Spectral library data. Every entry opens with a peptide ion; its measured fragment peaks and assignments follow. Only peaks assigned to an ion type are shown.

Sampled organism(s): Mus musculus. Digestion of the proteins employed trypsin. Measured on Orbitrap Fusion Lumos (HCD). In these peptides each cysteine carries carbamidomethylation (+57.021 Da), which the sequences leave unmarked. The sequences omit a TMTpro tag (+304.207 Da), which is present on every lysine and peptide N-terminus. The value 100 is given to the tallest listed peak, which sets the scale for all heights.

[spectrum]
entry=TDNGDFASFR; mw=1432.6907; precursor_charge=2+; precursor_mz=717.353
Peak       m/z        Abund [%]  label
1          1112.513   3          b8
2          1094.503   4          b8-H2O
3          1028.442   7          y9
4          1025.487   5          b7
5          1011.414   3          y9-NH3
6          954.448    8          b6
7          913.417    61         y8
8          896.392    11         y8-NH3
9          895.406    3          y8-H2O
10         807.382    38         b5
11         799.375    7          y7
12         742.356    3          y6
13         725.328    5          y6-NH3
14         724.341    3          y6-H2O
15         708.351    6          p-H2O^2
16         692.354    3          b4
17         635.333    3          b3
18         627.326    100        y5
19         610.300    3          y5-NH3
20         609.316    3          y5-H2O
21         521.290    14         b2
22         480.257    8          y4
23         463.230    3          y4-NH3
24         409.219    4          y3
25         406.262    5          b1
26         392.193    7          y3-NH3
27         322.187    6          y2
28         306.145    3          internal-FAS
29         305.215    10         cleaved tag
30         305.161    9          y2-NH3
31         235.108    3          internal-SF
32         207.113    7          internal-SF-CO
33         175.119    28         y1
34         158.092    8          y1-NH3
35         120.081    21         imm. F
36         112.087    3          imm. R-NH3
Confidence: near certain

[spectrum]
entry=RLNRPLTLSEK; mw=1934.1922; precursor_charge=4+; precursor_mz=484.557
Peak       m/z        Abund [%]  label
1          780.484    12         y4
2          742.952    39         b10^2
3          734.439    16         b10-NH3^2
4          728.954    28         y10-H2O^2
5          678.432    13         b9^2
6          669.918    23         b9-NH3^2
7          667.398    71         y3
8          626.400    26         b8-NH3^2
9          580.365    48         y2
10         578.365    14         b7^2
11         519.333    48         b6-NH3^2
12         495.636    19         b10^3
13         480.305    17         p-NH3^4
14         480.055    15         p-H2O^4
15         451.322    100        y1
16         422.777    17         b4^2
17         414.265    27         b4-NH3^2
18         385.916    13         b7^3
19         305.216    24         cleaved tag
20         281.681    12         y2-H2O^2
21         231.162    12         b1^2
Confidence: near certain

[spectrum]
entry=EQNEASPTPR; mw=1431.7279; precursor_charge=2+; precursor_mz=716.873
Peak       m/z        Abund [%]  label
1          999.490    24         y9
2          964.474    33         b6 iso1
3          963.473    30         b6
4          945.459    15         b6-H2O
5          876.437    17         b5
6          871.431    13         y8
7          805.404    33         b4
8          676.360    15         b3
9          628.342    60         y6
10         562.318    14         b2
11         557.306    12         y5
12         470.274    21         y4
13         453.248    13         y4-NH3
14         434.258    33         b1
15         406.263    16         a1
16         305.215    14         cleaved tag
17         272.172    38         y2
18         255.146    100        y2-NH3
19         175.119    51         y1
20         158.092    16         y1-NH3
21         112.087    12         imm. R-NH3
Confidence: near certain

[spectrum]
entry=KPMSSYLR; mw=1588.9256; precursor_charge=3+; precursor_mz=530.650
Peak       m/z        Abund [%]  label
1          853.425    100        y7
2          836.401    9          y7-NH3
3          708.410    10         b7^2
4          651.873    25         b6^2
5          643.368    7          b6-H2O^2 iso1
6          642.868    7          b6-H2O^2
7          570.342    33         b5^2
8          561.336    11         b5-H2O^2
9          526.825    9          b4^2
10         369.262    43         b1^2
11         305.215    23         cleaved tag
12         271.177    9          y2-NH3
13         175.119    62         y1
14         158.092    10         y1-NH3
15         136.076    17         imm. Y
Confidence: near certain

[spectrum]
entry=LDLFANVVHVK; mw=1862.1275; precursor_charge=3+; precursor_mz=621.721
Peak       m/z        Abund [%]  label
1          1176.697   24         b8
2          1159.666   3          b8-NH3
3          1077.628   32         b7
4          1070.670   4          y7
5          1049.634   5          a7
6          978.560    69         b6
7          950.565    7          a6
8          885.593    5          y5
9          864.517    41         b5
10         793.480    45         b4
11         786.517    25         y4
12         765.485    4          a4
13         706.914    3          b10^2
14         687.449    72         y3
15         657.381    10         b9^2
16         646.411    69         b3
17         550.389    75         y2
18         533.327    31         b2
19         451.321    100        y1
20         418.299    15         b1
21         393.762    7          y4^2
22         390.305    3          a1
23         344.228    41         y3^2
24         336.204    4          internal-VVH
25         333.156    5          internal-FAN
26         305.215    12         cleaved tag
27         237.135    20         internal-VH
28         209.140    14         internal-VH-CO
29         186.088    8          internal-AN
30         120.081    35         imm. F
31         110.071    42         imm. H
Confidence: very likely